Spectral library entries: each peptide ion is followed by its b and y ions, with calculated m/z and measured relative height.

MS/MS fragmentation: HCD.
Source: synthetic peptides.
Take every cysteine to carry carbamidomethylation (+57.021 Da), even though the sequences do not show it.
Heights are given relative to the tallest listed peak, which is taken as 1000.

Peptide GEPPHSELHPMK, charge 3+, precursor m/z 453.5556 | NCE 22
187.071,170 b2
375.206,50 y3
489.745,80 y8++
538.271,90 y9++
586.798,1000 y10++

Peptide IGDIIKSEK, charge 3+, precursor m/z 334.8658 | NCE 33
147.113,360 y1
171.113,50 b2
276.155,150 y2
286.140,390 b3
302.687,40 y5++
359.229,110 y6++
363.187,1000 y3
399.224,40 b4
416.742,100 y7++
445.253,100 y8++
491.282,740 y4
604.366,770 y5
717.451,120 y6

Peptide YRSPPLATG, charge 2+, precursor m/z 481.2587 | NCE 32
177.087,710 y2
248.124,40 y3
252.632,160 b4++
301.158,140 b5++
320.172,80 b2
357.700,40 b6++
393.219,40 b7++
407.204,170 b3
443.743,30 b8++
458.261,10 y5
504.257,50 b4
601.309,30 b5
714.393,820 b6
785.430,1000 b7

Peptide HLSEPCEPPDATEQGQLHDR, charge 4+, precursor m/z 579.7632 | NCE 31
175.119,100 y1
214.106,20 y3++
251.150,210 b2
282.642,20 b5++
290.146,50 y2
338.182,30 b3
363.188,20 y6++
427.205,140 y3
456.216,100 y12+++
467.225,460 b4
488.567,600 y13+++
540.289,130 y4
542.263,20 y9++
564.278,80 b5
577.781,90 y10++
635.295,70 y11++
668.347,50 y5
683.821,460 y12++
724.308,190 b6
725.369,140 y6
732.347,1000 y13++
853.351,280 b7
982.470,70 y8
1083.518,80 y9
1154.555,50 y10
1269.582,30 y11
1366.635,50 y12

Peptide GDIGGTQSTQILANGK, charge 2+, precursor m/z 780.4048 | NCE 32
147.113,140 y1
173.056,50 b2
204.134,500 y2
286.140,60 b3
318.177,770 y3
343.161,70 b4
389.214,1000 y4
400.183,130 b5
501.230,100 b6
502.298,920 y5
615.382,390 y6
743.441,250 y7
844.489,430 y8
931.521,960 y9
1058.511,40 b11
1160.627,200 y11
1217.648,310 y12
1274.670,460 y13

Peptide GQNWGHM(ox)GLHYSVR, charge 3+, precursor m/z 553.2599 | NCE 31
175.119,130 y1
186.087,560 b2
300.130,190 b3
331.174,230 y5++
361.219,170 y3
416.227,30 y7++
489.745,120 y8++
524.283,390 y4
558.274,360 y9++
567.749,30 b10++
586.785,1000 y10++
661.342,300 y5
679.825,470 y11++
736.846,650 y12++
774.426,40 y6
831.447,240 y7
978.483,140 y8

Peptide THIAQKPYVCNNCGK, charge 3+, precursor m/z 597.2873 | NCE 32
147.113,40 y1
204.134,60 y2
239.114,1000 b2
352.198,300 b3
364.165,60 y3
376.644,10 y6++
388.724,20 b7++
423.235,80 b4
470.256,30 b8++
478.208,50 y4
519.790,20 b9++
551.294,70 b5
556.237,160 y9++
592.251,70 y5
620.284,120 y10++
679.389,40 b6
684.313,20 y11++
719.832,180 y12++
752.281,230 y6
776.374,270 y13++
851.350,160 y7
1014.413,80 y8
1111.466,560 y9
1239.561,40 y10

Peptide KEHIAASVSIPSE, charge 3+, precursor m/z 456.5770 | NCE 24
148.060,280 y1
235.092,230 y2
254.648,10 b4++
290.166,50 b5++
325.685,30 b6++
332.145,1000 y3
369.201,40 b7++
395.204,40 b3
418.735,80 b8++
445.229,30 y4
462.251,490 b9++
508.288,40 b4
518.793,250 b10++
567.319,40 b11++
579.325,30 b5
610.835,30 b12++
650.362,40 b6
737.394,30 b7
836.462,40 b8
923.495,240 b9
1036.579,60 b10

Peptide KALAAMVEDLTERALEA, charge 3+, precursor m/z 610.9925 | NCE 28
200.139,20 b2
219.098,140 y2
313.223,30 b3
332.182,30 y3
343.207,50 b7++
384.261,60 b4
395.209,40 y7++
407.728,50 b8++
451.751,20 y8++
455.298,130 b5
465.242,100 b9++
521.784,20 b10++
559.320,70 y5
572.308,70 b11++
586.338,330 b6
685.407,270 b7
688.362,180 y6
714.879,170 b13++
750.398,700 b14++
789.410,460 y7
806.940,1000 b15++
814.449,100 b8
871.461,540 b16++
902.494,70 y8
929.476,390 b9
1017.521,90 y9
1042.560,60 b10
1146.564,40 y10

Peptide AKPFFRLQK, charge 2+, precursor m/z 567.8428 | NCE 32
147.113,60 y1
200.139,170 b2
419.750,20 y6++
468.277,980 y7++
532.324,40 y8++
544.357,20 y4
691.425,160 y5
838.493,180 y6
935.546,1000 y7

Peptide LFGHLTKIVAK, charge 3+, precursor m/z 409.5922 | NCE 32
147.113,910 y1
218.150,1000 y2
261.160,90 b2
317.218,520 y3
318.181,20 b3
386.768,20 y7++
399.237,80 b7++
430.302,300 y4
455.240,320 b4
455.298,780 y8++
483.808,750 y9++
557.343,780 y10++
558.397,130 y5
568.324,60 b5
659.445,710 y6
669.372,30 b6
772.529,730 y7
797.467,240 b7
909.588,30 y8
910.551,30 b8
966.609,40 y9

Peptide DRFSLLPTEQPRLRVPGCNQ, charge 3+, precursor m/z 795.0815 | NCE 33
147.076,200 y1
272.135,400 b2
575.224,600 y5
598.819,200 y10++
619.320,200 b5
662.849,800 y11++
732.404,800 b6
826.420,1000 y14++
983.020,400 y17++
1056.555,400 y18++
1059.547,200 b9

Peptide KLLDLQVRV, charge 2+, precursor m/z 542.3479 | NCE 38
242.186,121 b2
274.187,91 y2
355.270,76 b3
356.224,61 b6++
373.256,76 y3
483.808,15 b8++
501.314,136 y4
614.398,848 y5
729.425,515 y6
842.509,1000 y7
955.594,575 y8

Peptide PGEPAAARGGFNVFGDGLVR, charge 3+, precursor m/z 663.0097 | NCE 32
155.081,270 b2
175.119,60 y1
284.124,300 b3
381.177,10 b4
444.293,220 y4
559.320,20 y5
563.275,50 b12++
612.810,10 b13++
616.341,140 y6
732.889,40 y14++
763.410,150 y7
768.408,80 y15++
803.926,90 y16++
852.452,1000 y17++
862.478,30 y8
916.974,80 y18++
945.484,360 y19++
1125.544,20 b12
1237.632,20 y12